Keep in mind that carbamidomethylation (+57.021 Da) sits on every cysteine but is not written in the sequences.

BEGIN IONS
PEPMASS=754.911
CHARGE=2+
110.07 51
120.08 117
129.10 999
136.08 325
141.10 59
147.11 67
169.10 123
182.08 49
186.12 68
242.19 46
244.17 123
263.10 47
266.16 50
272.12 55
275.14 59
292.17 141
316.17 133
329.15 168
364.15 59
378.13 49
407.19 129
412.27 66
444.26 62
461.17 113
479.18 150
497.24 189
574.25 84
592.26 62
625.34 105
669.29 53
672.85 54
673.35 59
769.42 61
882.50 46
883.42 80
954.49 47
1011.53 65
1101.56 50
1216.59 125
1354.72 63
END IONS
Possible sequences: none found
Observed mass: 1507.807 Da

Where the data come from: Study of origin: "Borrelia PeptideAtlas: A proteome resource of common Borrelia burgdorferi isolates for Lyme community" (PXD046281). The sample analysed here came from Borreliella burgdorferi. Sample details: run type: fraction series; strain: B31-5A4; extract: total proteome, high pH reversed-phase fractionation; fraction: fraction 5.